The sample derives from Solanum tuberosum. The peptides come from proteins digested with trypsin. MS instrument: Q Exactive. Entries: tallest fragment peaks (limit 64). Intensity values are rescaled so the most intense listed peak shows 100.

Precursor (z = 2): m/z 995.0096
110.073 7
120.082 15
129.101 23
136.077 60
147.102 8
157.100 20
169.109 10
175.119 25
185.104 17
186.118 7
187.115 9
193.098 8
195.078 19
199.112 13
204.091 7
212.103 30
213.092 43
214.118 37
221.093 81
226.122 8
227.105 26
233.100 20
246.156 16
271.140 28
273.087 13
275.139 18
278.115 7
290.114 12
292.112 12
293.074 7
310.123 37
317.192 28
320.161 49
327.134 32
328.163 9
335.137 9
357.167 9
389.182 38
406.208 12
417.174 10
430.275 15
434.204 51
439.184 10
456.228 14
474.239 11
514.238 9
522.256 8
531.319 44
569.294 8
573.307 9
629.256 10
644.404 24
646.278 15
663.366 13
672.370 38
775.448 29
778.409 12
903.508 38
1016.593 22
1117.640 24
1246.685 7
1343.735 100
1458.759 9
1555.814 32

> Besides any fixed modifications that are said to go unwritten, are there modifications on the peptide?
Modifications to report: none.

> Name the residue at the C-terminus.
Arginine [R].

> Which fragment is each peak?
imm. Y	136.077
y1+	175.119
a2+	193.098
int. NP	212.103
int. VN	214.118
b2+	221.093
y2+	246.156
int. GVN	271.140
y3+	317.192
b3+	320.161
a4+	406.208
b4-NH3+	417.174
y4+	430.275
b4+	434.204
int. PDPE	439.184
int. TLQM	474.239
y5+	531.319
int. PETLQ	569.294
b6-NH3+	629.256
y6+	644.404
b6+	646.278
y12-H2O++	663.366
y12++	672.370
y7+	775.448
y14++	778.409
y8+	903.508
y9+	1016.593
y10+	1117.640
y11+	1246.685
y12+	1343.735
y13+	1458.759
y14+	1555.814

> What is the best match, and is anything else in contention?
YGVNPDPETLQMITLAAR [confident]

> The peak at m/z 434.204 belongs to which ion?
It is b4+ at m/z 434.204: the first 4 residues (YGVN), charge 1+.

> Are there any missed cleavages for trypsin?
There are none.

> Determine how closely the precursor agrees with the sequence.
That is an error of +0.5 ppm, since the calculated m/z is 995.0091.